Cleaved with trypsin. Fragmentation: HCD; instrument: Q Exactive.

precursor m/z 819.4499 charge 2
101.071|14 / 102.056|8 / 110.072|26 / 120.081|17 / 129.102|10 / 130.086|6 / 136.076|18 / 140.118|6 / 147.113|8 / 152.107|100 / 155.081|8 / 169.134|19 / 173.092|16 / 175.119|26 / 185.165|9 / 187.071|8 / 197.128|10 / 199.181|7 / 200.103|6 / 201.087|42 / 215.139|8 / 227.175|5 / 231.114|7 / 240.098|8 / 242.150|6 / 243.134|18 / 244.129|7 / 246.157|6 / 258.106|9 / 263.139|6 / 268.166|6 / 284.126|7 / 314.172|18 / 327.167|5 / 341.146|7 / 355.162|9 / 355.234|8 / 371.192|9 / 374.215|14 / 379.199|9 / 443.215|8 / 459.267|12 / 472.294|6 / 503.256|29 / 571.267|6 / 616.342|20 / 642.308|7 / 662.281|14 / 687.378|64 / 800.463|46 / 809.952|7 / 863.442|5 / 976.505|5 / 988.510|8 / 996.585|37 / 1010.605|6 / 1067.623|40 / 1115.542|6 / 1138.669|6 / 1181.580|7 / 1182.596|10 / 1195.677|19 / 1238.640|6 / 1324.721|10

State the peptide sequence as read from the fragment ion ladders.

The precursor has m/z 819.4499 and charge 2+, which gives a neutral mass of 1636.885 Da.

y series, read from the C-terminus, starting from water plus a proton (19.018):
y1 175.119: +156.101 = R
y2 246.157: +71.038 = A
y3 374.215: +128.058 = Q
y4 503.256: +129.041 = E
y5 616.342: +113.086 = L/I
y6 687.378: +71.036 = A
y7 800.463: +113.085 = L/I
y? 996.585: +196.122 = a gap that fits P + V (order open)
y? 1067.623: +71.038 = A
y? 1195.677: +128.054 = Q
y? 1324.721: +129.044 = E
Subtracting the last y ion from MH+: 313.17 = a gap, left open

b series (read from the N-terminus; start 1.007, a proton):
b2 201.087: +200.080 = a gap that fits A + E (order open)
b3 314.172: +113.085 = L/I
b4 443.215: +129.043 = E
b5 571.267: +128.052 = Q
b6 642.308: +71.041 = A

The steps fix {200.080}LEQA{196.122}LALEQAR, where a mass stands for residues that they leave open. Read L as L or I.

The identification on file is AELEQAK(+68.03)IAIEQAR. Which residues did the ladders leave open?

The gap of 200.080 is AE, calculated 200.080.
The gap of 196.122 is K(+68.03), calculated 196.121.
Its calculated mass is 1636.878 Da, and the precursor gives 1636.885.

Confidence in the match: confident, 99%
Labelled peaks: 175.12 y1 | 246.16 y2 | 374.22 y3 | 503.26 y4 | 616.34 y5 | 687.38 y6 | 800.46 y7 | 996.59 y8 | 1067.62 y9 | 1195.68 y10 | 1324.72 y11 | 201.09 b2 | 314.17 b3 | 443.22 b4 | 571.27 b5 | 642.31 b6 | 173.09 a2 | 200.10 internal QA | 215.14 internal EL-CO | 240.10 internal EQ-H2O | 243.13 internal EL | 258.11 internal EQ | 268.17 internal AK(+68.03) | 371.19 internal LEQ | 101.07 imm. Q | 102.06 imm. E